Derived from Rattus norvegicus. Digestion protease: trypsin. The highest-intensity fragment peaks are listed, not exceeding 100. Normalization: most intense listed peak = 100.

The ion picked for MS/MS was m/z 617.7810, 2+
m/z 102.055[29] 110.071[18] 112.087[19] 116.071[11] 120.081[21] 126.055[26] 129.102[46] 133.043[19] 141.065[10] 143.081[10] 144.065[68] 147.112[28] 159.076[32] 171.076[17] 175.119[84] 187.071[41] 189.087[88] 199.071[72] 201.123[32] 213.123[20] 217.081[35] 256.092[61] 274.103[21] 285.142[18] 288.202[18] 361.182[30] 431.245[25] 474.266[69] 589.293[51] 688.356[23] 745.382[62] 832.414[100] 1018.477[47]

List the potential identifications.
DTGESGVDLADR
Confidence: near certain

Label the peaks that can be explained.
{"y1": 175.119, "y3": 361.182, "y4": 474.266, "y5": 589.293, "y6": 688.356, "y7": 745.382, "y8": 832.414, "y10": 1018.477, "b2": 217.081, "b3": 274.103, "b2-H2O": 199.071, "b3-H2O": 256.092, "a2": 189.087, "internal-TG-H2O": 141.065, "internal-TG": 159.076, "internal-GE": 187.071, "imm E": 102.055, "imm R-NH3": 112.087}

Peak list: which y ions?
y1, y3, y4, y5, y6, y7, y8 and y10.

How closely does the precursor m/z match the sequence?
The calculated value is m/z 617.7809, and the resulting error is +0.1 ppm.

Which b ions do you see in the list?
b2 and b3.

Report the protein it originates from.
Extracellular superoxide dismutase [Cu-Zn] (Sod3, Q08420), residues 23 to 34.